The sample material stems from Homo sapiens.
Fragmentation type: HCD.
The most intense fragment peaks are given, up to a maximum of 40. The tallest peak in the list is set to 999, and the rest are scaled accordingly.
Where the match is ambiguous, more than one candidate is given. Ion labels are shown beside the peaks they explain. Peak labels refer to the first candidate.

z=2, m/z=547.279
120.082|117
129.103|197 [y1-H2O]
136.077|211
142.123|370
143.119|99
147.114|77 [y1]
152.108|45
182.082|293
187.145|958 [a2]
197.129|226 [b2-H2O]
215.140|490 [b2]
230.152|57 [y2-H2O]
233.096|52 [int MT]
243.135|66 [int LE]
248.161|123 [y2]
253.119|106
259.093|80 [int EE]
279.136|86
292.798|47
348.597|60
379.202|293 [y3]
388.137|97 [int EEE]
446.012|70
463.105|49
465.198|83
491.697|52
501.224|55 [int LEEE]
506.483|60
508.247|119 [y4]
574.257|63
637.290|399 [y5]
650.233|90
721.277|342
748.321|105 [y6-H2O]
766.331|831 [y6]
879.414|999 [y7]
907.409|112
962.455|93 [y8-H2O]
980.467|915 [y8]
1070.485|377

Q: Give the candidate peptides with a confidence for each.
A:
1) ITLEEEMTK: 0.99

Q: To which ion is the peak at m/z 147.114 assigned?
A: The peak at m/z 147.114 comes from y1, that is, the last residue (K), charge 1+.

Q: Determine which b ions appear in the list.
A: b2.

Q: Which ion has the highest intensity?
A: m/z: 879.414 | Ion: y7 | Description: the last 7 residues (LEEEMTK), charge 1+

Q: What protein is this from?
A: Protein disulfide-isomerase (P4HB, P07237), residues 318 to 326.